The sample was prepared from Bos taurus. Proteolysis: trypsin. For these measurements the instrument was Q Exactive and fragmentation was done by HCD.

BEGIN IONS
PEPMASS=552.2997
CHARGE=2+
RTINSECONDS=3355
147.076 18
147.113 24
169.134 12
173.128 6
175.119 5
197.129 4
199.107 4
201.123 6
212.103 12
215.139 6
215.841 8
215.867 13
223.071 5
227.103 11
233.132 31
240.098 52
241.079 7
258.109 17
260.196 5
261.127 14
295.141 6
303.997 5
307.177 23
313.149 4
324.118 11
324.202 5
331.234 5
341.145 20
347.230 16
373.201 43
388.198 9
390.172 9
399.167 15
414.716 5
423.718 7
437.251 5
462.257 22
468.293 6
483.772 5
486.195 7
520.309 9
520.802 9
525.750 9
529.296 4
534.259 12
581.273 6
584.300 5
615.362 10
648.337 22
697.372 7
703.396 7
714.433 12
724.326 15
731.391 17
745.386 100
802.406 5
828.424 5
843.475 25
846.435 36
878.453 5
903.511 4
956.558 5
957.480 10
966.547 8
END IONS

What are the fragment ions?
| m/z | ion |
|---|---|
| 147.113 | y1 |
| 260.196 | y2 |
| 331.234 | y3 |
| 468.293 | y4 |
| 615.362 | y5 |
| 714.433 | y6 |
| 843.475 | y7 |
| 956.558 | y8 |
| 261.127 | b2 |
| 390.172 | b3 |
| 957.480 | b8 |
| 197.129 | b2-64 |
| 233.132 | a2 |

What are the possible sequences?
M[+15.9949]LEVFHAIK
Chance of being right: 99%
Probably co-isolated: EQTPWDSIK [z=2] - b2 258.109, y3 347.230, y4 462.257, y5 648.337, y6 745.386, y7 846.435